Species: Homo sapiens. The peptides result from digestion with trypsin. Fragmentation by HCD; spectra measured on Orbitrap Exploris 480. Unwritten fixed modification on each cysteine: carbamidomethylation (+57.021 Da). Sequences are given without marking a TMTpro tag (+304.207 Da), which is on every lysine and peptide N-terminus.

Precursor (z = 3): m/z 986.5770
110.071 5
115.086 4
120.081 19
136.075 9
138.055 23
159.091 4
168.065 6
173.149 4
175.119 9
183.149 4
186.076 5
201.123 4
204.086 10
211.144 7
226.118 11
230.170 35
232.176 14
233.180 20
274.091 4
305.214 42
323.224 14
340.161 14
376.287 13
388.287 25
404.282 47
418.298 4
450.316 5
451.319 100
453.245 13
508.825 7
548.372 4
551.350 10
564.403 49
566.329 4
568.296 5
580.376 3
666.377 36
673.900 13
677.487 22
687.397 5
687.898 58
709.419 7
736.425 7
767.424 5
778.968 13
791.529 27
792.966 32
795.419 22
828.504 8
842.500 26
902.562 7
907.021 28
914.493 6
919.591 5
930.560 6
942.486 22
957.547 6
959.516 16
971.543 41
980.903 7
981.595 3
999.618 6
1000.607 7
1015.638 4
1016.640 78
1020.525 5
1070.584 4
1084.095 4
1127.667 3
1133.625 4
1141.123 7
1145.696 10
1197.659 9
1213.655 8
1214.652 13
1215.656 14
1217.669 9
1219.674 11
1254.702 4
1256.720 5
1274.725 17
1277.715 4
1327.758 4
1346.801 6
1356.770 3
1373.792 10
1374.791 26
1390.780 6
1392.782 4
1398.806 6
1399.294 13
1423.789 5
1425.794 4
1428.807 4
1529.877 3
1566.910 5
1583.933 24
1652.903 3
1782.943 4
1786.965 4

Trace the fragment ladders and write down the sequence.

The precursor's neutral mass is 2956.709 Da, given m/z 986.5770 and charge 3+.

The y series is read from the C-terminus and starts from water plus a proton (19.018):
y1 451.319: +432.301 = K(+304.21)
y2 564.403: +113.084 = L/I
y3 677.487: +113.084 = L/I
y4 791.529: +114.042 = N
y5 919.591: +128.062 = Q
y6 1016.640: +97.049 = P
y8 1274.725: +258.085 = maybe E + E
y9 1373.792: +99.067 = V
y11 1583.933: +210.141 = a mass that would fit L/I + P
The gap from the last y ion to the whole peptide (MH+) is 1373.78, which corresponds to an unread stretch

b fragments, read from the N-terminus, starting with one proton (1.007):
b1 404.282: +403.275 = V with the terminal +304.21
b2 551.350: +147.068 = F
b3 666.377: +115.027 = D
b4 795.419: +129.042 = E
b5 942.486: +147.067 = F
b6 1374.791: +432.305 = K(+304.21)

Reading, N- to C-terminus: VFDEFK<gap 210.141>V<gap 258.085>PQNLLK (unresolved stretches are given as masses). L = Leu or Ile.

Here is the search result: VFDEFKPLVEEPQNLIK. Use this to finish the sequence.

- PL: calculated 210.137, observed 210.141
- EE: calculated 258.085, observed 258.085
Whole peptide: calculated 2956.710 Da, measured 2956.709.

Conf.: near certain, 99%
Labelled peaks:
120.081,immonium F
183.149,int(PL-CO)
211.144,int(PL)
226.118,int(PQ)
305.214,intact tag
340.161,int(PQN)
376.287,a1
404.282,b1
451.319,y1
453.245,int(PQNL)
508.825,y6^2
551.350,b2
564.403,y2
566.329,int(PQNLI)
568.296,int(PLVEE)
580.376,int(FK)
666.377,b3
677.487,y3
687.397,y9^2
687.898,b6^2
709.419,int(EFK)
736.425,b7^2
767.424,a4
791.529,y4
792.966,b8^2
795.419,b4
842.500,b9^2
902.562,y5-NH3
907.021,b10^2
914.493,a5
919.591,y5
942.486,b5
971.543,b11^2
980.903,parent-NH3^3
999.618,y6-NH3
1016.640,y6
1084.095,b13^2
1127.667,y7-H2O
1141.123,b14^2
1197.659,b15^2
1256.720,y8-H2O
1274.725,y8
1277.715,y16^2
1346.801,a6
1356.770,b6-H2O
1373.792,y9
1374.791,b6
1566.910,b8-H2O
1583.933,y11